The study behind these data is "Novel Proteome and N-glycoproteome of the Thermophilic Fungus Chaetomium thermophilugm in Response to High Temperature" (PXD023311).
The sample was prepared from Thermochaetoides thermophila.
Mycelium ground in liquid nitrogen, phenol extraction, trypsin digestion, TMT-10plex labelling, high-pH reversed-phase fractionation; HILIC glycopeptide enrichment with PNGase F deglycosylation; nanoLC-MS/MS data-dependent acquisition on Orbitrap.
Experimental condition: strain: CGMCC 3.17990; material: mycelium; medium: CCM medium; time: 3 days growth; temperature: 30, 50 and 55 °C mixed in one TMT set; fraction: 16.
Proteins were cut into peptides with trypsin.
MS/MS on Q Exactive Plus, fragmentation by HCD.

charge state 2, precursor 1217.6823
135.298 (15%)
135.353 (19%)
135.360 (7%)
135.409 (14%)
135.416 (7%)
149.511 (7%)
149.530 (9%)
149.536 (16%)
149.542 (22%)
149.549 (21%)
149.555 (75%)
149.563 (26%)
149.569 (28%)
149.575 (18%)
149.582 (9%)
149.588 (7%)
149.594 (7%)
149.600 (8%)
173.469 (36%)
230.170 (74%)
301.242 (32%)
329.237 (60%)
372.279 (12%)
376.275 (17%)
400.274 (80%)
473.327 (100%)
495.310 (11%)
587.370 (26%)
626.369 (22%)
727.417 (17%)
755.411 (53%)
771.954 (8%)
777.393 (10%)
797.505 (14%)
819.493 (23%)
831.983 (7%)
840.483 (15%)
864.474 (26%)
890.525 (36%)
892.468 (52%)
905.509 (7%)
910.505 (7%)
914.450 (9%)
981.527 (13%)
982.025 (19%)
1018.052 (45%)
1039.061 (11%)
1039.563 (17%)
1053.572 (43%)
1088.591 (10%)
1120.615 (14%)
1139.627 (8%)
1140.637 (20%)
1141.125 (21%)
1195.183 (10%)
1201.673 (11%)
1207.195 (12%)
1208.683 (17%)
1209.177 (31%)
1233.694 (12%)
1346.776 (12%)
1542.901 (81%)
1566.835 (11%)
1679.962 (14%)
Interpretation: (tmt)-VAPEEHPVLLTEAPINPK(tmt) plus a sodium ion in place of a proton (+21.982 Da), site not determined
Confidence: 90%
Protein: Actin (CTHT_0062070, G0SE15) | Protein positions: 96-113 | Organism: Chaetomium thermophilum
Fragment assignments:
  376.275 y1
  473.327 y2
  587.370 y3
  797.505 y5
  1120.615 y8
  1233.694 y9
  1346.776 y10
  1542.901 y12
  771.954 y12 2+
  1679.962 y13
  840.483 y13 2+
  1018.052 y16 2+
  1053.572 y17 2+
  329.237 b1
  400.274 b2
  626.369 b4
  755.411 b5
  892.468 b6
  1088.591 b8
  1201.673 b9
  1566.835 b12
  981.527 b16 2+
  301.242 a1
  372.279 a2
  727.417 a5
  864.474 a6
  1208.683 p-H2O 2+
  1209.177 p-NH3 2+
  230.170 intact tag
  982.025 b16 2+ isotope